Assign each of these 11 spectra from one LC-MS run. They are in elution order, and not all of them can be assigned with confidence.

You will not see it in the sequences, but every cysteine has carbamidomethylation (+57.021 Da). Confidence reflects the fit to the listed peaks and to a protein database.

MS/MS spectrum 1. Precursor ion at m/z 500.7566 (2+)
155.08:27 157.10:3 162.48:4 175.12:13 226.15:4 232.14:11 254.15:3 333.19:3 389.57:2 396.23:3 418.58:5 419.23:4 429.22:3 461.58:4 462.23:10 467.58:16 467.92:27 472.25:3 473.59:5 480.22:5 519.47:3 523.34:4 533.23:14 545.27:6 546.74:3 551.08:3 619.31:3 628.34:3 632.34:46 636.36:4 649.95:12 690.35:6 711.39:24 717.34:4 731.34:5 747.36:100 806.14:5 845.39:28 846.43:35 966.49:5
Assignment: GPVDGLESAR
Certainty: firm
Close rivals: none
Formula: C41H69N13O16
Calculated monoisotopic mass: 999.4985 Da
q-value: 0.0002
Residues the ladder does not order: G5-L6, S8-A9
Ion assignments:
155.08 b2
175.12 y1
226.15 a3
254.15 b3
333.19 y3
462.23 y4
472.25 y9^2
632.34 y6
747.36 y7
846.43 y8

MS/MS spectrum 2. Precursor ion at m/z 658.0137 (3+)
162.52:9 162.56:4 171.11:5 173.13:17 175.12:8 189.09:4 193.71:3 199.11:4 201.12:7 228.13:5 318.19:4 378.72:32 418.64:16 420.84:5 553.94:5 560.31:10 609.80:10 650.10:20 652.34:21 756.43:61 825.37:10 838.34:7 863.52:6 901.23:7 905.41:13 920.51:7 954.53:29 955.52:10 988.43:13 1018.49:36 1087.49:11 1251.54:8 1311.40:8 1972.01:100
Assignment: TSNS[+79.9663]PKPLLPTPVKQER
Certainty: fair
Close rivals: T[+79.9663]SNSPKPLLPTPVKQER - speculative; TS[+79.9663]NSPKPLLPTPVKQER - speculative
Ion assignments (top candidate):
171.11 int(PT-CO)
175.12 y1
189.09 b2
199.11 int(PT)
378.72 y6^2
560.31 y4
652.34 precursor-NH3^3
756.43 y6
905.41 b8
920.51 b9-H3PO4
954.53 y8
1018.49 b9
1972.01 precursor

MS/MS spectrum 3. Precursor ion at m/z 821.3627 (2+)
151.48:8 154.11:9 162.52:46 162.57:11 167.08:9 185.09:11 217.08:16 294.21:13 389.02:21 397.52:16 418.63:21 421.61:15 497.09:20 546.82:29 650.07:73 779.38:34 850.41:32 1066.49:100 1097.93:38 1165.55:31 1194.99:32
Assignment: EMSEVSEATESTDVK
Certainty: good
Close rivals: none
Formula: C65H108N16O31S
Calculated monoisotopic mass: 1640.7087 Da
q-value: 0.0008
Residues the ladder does not order: E1-E4, S6-E7, T9-K15
Ion assignments:
779.38 y7
850.41 y8
1066.49 y10
1165.55 y11

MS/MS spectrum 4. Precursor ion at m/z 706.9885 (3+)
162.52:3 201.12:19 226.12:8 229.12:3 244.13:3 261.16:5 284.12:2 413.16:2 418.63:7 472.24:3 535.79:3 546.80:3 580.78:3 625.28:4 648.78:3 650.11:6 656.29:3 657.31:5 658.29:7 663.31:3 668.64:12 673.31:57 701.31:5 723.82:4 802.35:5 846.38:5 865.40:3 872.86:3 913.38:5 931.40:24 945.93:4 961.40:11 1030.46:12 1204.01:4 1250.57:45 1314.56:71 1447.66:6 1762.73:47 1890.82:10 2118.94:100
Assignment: DLKDDMQDKVEEPGEENK
Certainty: firm
Close rivals: none
Formula: C86H139N23O37S
Calculated monoisotopic mass: 2117.9423 Da
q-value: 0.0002
Residues the ladder does not order: D5-M6, P13-E15, N17-K18
Ion assignments:
201.12 a2
229.12 b2
244.13 y2-NH3
261.16 y2
284.12 int(EPG)
472.24 b4
656.29 y6-NH3
668.64 y17^3
673.31 y6
701.31 y12^2
723.82 b12^2
802.35 y7
846.38 b7
865.40 b15^2
872.86 y15-H2O^2
913.38 y8-H2O
931.40 y8
945.93 y16^2
961.40 b8
1030.46 y9
1762.73 y15
1890.82 y16
2118.94 precursor

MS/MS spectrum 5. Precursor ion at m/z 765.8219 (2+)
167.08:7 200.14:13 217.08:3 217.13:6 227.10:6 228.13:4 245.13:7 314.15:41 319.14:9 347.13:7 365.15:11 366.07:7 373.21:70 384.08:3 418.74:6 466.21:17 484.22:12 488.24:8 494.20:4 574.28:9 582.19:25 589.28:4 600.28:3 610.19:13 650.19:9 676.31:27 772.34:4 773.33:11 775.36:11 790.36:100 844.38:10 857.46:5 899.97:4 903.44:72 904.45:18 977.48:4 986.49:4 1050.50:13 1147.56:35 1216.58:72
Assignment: ESS[+79.9663]PFINSTDPEK
Certainty: good
Close rivals: ES[+79.9663]SPFINSTDPEK - speculative
Formula: C62H96N15O28P
Calculated monoisotopic mass: 1529.6287 Da
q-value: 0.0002
Residues the ladder does not order: E1-S2, P11-K13
Ion assignments (top candidate):
200.14 int(IN-CO)
217.08 b2
217.13 int(PF-CO)
227.10 int(PE)
228.13 int(IN)
245.13 int(PF)
366.07 b3-H2O
373.21 y3
384.08 b3
488.24 y4
574.28 y10^2
589.28 y5
610.19 b5-H2O
676.31 y6
772.34 y7-H2O
773.33 y7-NH3
790.36 y7
844.38 b8-H3PO4
903.44 y8
1050.50 y9
1147.56 y10
1216.58 y11-H3PO4

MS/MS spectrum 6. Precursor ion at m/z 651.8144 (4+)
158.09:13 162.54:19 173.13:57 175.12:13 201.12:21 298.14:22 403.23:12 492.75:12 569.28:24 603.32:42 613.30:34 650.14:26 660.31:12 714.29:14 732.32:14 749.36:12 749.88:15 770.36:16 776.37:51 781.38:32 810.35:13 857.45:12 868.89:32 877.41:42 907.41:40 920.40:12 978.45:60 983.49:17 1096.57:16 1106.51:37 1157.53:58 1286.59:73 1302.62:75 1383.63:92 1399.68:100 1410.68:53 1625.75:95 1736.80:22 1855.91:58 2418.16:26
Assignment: NALEHNQHVDQLVQAMCTRPDK
Certainty: good
Close rivals: none
Formula: C107H174N36O36S2
Calculated monoisotopic mass: 2603.2333 Da
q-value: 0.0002
Residues the ladder does not order: N1-V9, D10-Q11, C17-R19, P20-K22
Ion assignments:
158.09 a2
749.36 b19^3
749.88 b13^2
776.37 y6
781.38 y13^2
907.41 y7
978.45 y8
1106.51 y9
1286.59 b11
1302.62 precursor^2
1399.68 b12

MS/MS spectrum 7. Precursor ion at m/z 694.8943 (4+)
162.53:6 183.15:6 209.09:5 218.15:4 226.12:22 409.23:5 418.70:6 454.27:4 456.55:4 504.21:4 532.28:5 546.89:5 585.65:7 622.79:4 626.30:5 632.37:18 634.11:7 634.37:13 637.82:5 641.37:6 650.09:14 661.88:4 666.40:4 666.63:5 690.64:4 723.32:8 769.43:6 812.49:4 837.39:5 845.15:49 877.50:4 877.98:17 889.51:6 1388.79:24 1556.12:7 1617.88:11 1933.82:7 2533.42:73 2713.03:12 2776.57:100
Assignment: DKPLKDVIIHDSGKIEVEKPFAVAK
Certainty: good
Close rivals: none
Formula: C127H210N32O37
Calculated monoisotopic mass: 2775.5535 Da
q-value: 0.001
Residues the ladder does not order: D1-K2, P3-L4, K5-I9, D11-V17, E18-K19, P20-V23
Ion assignments:
218.15 y2
226.12 b2-H2O
454.27 b4
585.65 y16^3
632.37 y6
634.11 y23^4
634.37 y23^4 iso1
690.64 precursor-NH3^4
845.15 y23^3
877.50 b24^3
877.98 y16^2
889.51 y8
1388.79 precursor^2
1617.88 y15
2533.42 y23
2776.57 precursor

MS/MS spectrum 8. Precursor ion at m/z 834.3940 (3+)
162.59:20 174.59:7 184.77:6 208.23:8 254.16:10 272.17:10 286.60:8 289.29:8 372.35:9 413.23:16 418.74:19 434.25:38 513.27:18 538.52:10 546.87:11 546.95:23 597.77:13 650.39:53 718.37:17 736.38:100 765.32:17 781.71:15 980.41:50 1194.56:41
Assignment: DPEMLKS[+79.9663]VITLKNEISDEGM[+15.9949]R
Certainty: tentative
Close rivals: none
Ion assignments:
597.77 b10^2
718.37 b12^2
980.41 b8
1194.56 b10

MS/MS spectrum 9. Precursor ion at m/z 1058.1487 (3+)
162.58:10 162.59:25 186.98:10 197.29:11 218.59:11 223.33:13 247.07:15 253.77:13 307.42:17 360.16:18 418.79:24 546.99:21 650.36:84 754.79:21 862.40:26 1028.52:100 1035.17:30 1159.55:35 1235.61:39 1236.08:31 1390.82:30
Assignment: MDLASSPSQESPADIHS[+79.9663]PLTPPVTADLCR
Certainty: speculative
Close rivals: MDLASSPSQESPADIHSPLT[+79.9663]PPVTADLCR - speculative; MDLASSPSQES[+79.9663]PADIHSPLTPPVTADLCR - speculative
Ion assignments (top candidate):
247.07 b2
360.16 b3
1028.52 y9
1235.61 y23-H3PO4^2
1236.08 y22^2

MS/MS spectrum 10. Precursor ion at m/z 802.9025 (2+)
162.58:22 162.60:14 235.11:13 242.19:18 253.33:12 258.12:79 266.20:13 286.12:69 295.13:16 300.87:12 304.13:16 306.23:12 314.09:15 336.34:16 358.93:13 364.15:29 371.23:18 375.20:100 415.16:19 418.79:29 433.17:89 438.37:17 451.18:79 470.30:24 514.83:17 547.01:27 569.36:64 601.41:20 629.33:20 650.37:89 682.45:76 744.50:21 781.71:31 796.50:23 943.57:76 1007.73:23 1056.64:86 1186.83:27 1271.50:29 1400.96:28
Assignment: LKEVVLNFLSS[+79.9663]FE
Certainty: good
Close rivals: none
Formula: C72H114N15O24P
Calculated monoisotopic mass: 1603.7899 Da
Residues the ladder does not order: L1-K2, F8-L9, S10-S11, F12-E13
Ion assignments:
242.19 b2
295.13 y2
364.15 y3-H3PO4
371.23 b3
375.20 int(LNF)
451.18 y4-H3PO4
470.30 b4
569.36 b5
682.45 b6
796.50 b7
1056.64 b9

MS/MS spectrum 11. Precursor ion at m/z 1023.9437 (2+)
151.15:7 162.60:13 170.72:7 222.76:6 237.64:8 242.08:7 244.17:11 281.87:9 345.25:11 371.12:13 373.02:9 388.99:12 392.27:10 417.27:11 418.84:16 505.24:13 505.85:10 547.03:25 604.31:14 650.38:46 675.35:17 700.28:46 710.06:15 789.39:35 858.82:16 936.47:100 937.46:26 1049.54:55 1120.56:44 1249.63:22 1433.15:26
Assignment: GDS[+79.9663]ETDLEALFNAVM[+15.9949]NPK
Certainty: fair
Close rivals: GDSET[+79.9663]DLEALFNAVM[+15.9949]NPK - speculative
Ion assignments (top candidate):
242.08 b3-H3PO4
244.17 y2
371.12 b4-H3PO4
505.24 y4
604.31 y5
675.35 y6
700.28 b7-H3PO4
789.39 y7
936.47 y8
1049.54 y9
1249.63 y11

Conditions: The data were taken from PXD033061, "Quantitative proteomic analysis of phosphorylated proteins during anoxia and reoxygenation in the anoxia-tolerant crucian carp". Material from Carassius carassius was analysed. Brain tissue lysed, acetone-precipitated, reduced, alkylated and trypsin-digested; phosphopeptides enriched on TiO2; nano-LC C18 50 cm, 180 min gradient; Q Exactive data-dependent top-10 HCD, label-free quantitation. Sample details: material: brain; extract: phosphopeptides (TiO2 enrichment). The protein sample was treated with trypsin for digestion. Instrument of acquisition: Q Exactive.